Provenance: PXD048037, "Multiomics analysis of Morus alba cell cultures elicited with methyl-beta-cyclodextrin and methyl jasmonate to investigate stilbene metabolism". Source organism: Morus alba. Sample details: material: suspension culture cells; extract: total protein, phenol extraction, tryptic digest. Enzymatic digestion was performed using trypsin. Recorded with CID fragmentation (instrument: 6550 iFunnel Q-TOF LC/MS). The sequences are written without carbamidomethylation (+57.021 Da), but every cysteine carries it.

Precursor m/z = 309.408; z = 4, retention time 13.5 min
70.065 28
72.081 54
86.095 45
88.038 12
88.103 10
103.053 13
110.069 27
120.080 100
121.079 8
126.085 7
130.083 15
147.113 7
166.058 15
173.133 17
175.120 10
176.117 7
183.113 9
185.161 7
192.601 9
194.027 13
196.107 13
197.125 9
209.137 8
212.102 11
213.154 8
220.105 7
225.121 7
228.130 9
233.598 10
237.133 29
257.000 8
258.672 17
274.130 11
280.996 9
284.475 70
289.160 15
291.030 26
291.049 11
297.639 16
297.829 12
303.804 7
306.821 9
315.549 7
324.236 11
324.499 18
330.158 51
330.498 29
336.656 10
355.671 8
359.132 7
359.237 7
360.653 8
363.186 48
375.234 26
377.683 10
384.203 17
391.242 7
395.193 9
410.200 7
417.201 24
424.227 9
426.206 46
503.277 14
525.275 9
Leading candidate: FVHPNDHVNR (99%)
Modified residues: none
Intensity explained: 50%
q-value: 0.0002
Protein match: fumarate hydratase (L484_007482, W9RTY2)
Protein positions: 157-166
Measured neutral mass: 1233.603 Da
Fragment annotation:
ion	m/z
Imm-F	120.080
y7+++	284.475
Imm-V	72.081
y8+++	330.158
y9+++	363.186
y7++	426.206
int(VH)	237.133
Imm-P	70.065
Imm-H	110.069
y7-H2O++	417.201
b3	384.203
y2	289.160
Imm-D	88.038
int(PN)	212.102
y6++	377.683
y1	175.120
b6++	355.671